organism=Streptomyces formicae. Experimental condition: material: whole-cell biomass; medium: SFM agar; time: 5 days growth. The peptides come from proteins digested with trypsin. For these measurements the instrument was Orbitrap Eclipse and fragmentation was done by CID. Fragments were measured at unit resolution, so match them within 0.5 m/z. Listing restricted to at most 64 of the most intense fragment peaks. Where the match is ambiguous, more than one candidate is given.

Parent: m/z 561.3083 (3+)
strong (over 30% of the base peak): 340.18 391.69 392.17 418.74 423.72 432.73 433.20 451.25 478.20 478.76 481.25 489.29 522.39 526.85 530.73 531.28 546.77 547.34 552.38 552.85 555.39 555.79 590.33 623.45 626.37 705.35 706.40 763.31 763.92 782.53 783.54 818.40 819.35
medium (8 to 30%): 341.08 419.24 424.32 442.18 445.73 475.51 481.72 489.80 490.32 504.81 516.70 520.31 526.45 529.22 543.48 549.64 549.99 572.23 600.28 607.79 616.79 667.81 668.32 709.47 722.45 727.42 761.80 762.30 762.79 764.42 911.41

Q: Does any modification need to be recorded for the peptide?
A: Yes. On the peptide: a TMTpro tag on the N-terminus.

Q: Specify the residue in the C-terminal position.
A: The residue is arginine (R).

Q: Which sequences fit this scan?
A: {"(+304.21)-HLATHLDAGTWR": "99%"}

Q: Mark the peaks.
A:
590.33 y5
705.35 y6
818.40 y7
478.20 y8 2+
555.39 b2
626.37 b3
727.42 b4
432.73 b5 2+
489.29 b6 2+
546.77 b7 2+
709.47 b4-H2O
706.40 y6 isotope

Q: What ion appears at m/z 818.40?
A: m/z 818.40 is assigned as y7, that is, the last 7 residues (LDAGTWR), charge 1+.